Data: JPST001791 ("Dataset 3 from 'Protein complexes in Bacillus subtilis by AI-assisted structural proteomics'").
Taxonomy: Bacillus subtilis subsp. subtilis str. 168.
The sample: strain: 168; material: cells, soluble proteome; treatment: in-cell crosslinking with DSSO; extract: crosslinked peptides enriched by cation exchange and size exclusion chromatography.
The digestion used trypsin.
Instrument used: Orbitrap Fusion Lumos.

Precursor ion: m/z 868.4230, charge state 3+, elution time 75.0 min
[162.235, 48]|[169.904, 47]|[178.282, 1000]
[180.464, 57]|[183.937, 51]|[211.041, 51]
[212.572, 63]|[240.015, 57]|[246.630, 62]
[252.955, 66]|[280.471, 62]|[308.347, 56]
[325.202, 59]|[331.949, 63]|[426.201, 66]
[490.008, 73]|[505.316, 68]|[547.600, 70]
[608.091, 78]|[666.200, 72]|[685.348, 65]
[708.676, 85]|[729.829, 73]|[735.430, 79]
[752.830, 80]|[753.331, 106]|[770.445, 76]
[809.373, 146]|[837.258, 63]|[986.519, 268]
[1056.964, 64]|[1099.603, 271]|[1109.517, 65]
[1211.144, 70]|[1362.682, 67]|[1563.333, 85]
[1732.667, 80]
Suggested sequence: MVHNGIEYGDM(+15.99)QLISESYFILK
Reliability: 35%
Next best: M(+15.99)VHNGIEYGDMQLISESYFILK (25%)
Observed mass: 2602.247 Da
What each peak is, taking the likeliest candidate:
[162.235, 48] [?]|[169.904, 47] [?]|[178.282, 1000] [?]
[180.464, 57] [?]|[183.937, 51] [?]|[211.041, 51] [?]
[212.572, 63] [?]|[240.015, 57] [?]|[246.630, 62] [?]
[252.955, 66] [?]|[280.471, 62] [?]|[308.347, 56] [?]
[325.202, 59] [?]|[331.949, 63] [?]|[426.201, 66] [?]
[490.008, 73] [?]|[505.316, 68] [?]|[547.600, 70] [?]
[608.091, 78] [?]|[666.200, 72] [?]|[685.348, 65] [?]
[708.676, 85] [?]|[729.829, 73] [?]|[735.430, 79] [?]
[752.830, 80] [b13^2+]|[753.331, 106] [b13^2+ iso1]|[770.445, 76] [y6]
[809.373, 146] [b14^2+]|[837.258, 63] [?]|[986.519, 268] [y8]
[1056.964, 64] [?]|[1099.603, 271] [y9]|[1109.517, 65] [?]
[1211.144, 70] [?]|[1362.682, 67] [?]|[1563.333, 85] [?]
[1732.667, 80] [?]